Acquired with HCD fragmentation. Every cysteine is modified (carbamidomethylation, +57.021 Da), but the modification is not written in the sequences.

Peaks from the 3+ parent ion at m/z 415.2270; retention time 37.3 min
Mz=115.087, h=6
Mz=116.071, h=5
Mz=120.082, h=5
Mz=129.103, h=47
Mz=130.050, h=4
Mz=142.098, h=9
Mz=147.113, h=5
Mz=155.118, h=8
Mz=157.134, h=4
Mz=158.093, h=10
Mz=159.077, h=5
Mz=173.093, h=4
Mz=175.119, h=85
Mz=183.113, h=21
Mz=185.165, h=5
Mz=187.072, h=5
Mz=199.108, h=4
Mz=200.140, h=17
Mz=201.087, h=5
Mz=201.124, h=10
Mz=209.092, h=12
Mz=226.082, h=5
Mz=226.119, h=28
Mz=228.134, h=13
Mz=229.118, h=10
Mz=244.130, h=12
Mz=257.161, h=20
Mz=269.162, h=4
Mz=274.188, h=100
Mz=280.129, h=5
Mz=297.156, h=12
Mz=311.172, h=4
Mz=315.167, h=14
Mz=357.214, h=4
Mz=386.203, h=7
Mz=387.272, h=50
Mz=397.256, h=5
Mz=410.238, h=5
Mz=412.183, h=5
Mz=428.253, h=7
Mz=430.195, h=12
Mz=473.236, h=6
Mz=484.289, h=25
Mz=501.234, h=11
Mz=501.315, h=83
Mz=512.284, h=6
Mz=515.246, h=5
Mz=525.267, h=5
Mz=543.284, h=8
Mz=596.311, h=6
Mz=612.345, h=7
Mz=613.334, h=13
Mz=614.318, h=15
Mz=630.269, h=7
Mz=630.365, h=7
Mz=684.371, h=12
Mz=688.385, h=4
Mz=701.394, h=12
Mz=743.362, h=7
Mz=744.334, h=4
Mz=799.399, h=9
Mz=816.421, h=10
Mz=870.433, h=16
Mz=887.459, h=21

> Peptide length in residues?
Residue count: 11.

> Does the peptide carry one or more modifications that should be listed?
Nope.

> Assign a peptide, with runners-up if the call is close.
LDKADAENIVR (0.99)

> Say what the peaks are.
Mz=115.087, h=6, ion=?
Mz=116.071, h=5, ion=?
Mz=120.082, h=5, ion=?
Mz=129.103, h=47, ion=?
Mz=130.050, h=4, ion=?
Mz=142.098, h=9, ion=?
Mz=147.113, h=5, ion=?
Mz=155.118, h=8, ion=?
Mz=157.134, h=4, ion=?
Mz=158.093, h=10, ion=y1-NH3
Mz=159.077, h=5, ion=internal AD-CO
Mz=173.093, h=4, ion=internal AE-CO
Mz=175.119, h=85, ion=y1
Mz=183.113, h=21, ion=?
Mz=185.165, h=5, ion=?
Mz=187.072, h=5, ion=internal AD
Mz=199.108, h=4, ion=?
Mz=200.140, h=17, ion=internal KA
Mz=201.087, h=5, ion=internal AE
Mz=201.124, h=10, ion=a2
Mz=209.092, h=12, ion=?
Mz=226.082, h=5, ion=?
Mz=226.119, h=28, ion=?
Mz=228.134, h=13, ion=internal NI
Mz=229.118, h=10, ion=b2
Mz=244.130, h=12, ion=internal DK
Mz=257.161, h=20, ion=y2-NH3
Mz=269.162, h=4, ion=?
Mz=274.188, h=100, ion=y2
Mz=280.129, h=5, ion=?
Mz=297.156, h=12, ion=?
Mz=311.172, h=4, ion=?
Mz=315.167, h=14, ion=internal DKA
Mz=357.214, h=4, ion=b3
Mz=386.203, h=7, ion=internal KADA
Mz=387.272, h=50, ion=y3
Mz=397.256, h=5, ion=?
Mz=410.238, h=5, ion=b4-H2O
Mz=412.183, h=5, ion=?
Mz=428.253, h=7, ion=b4
Mz=430.195, h=12, ion=internal DKAD
Mz=473.236, h=6, ion=?
Mz=484.289, h=25, ion=y4-NH3
Mz=501.234, h=11, ion=?
Mz=501.315, h=83, ion=y4
Mz=512.284, h=6, ion=?
Mz=515.246, h=5, ion=?
Mz=525.267, h=5, ion=b5-H2O
Mz=543.284, h=8, ion=b5
Mz=596.311, h=6, ion=b6-H2O
Mz=612.345, h=7, ion=y5-H2O
Mz=613.334, h=13, ion=y5-NH3
Mz=614.318, h=15, ion=b6
Mz=630.269, h=7, ion=?
Mz=630.365, h=7, ion=y5
Mz=684.371, h=12, ion=y6-NH3
Mz=688.385, h=4, ion=?
Mz=701.394, h=12, ion=y6
Mz=743.362, h=7, ion=b7
Mz=744.334, h=4, ion=?
Mz=799.399, h=9, ion=y7-NH3
Mz=816.421, h=10, ion=y7
Mz=870.433, h=16, ion=y8-NH3
Mz=887.459, h=21, ion=y8

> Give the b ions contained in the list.
b2, b3, b4, b5, b6 and b7.

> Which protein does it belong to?
Glucokinase regulatory protein (GCKR, Q14397), residues 41 to 51.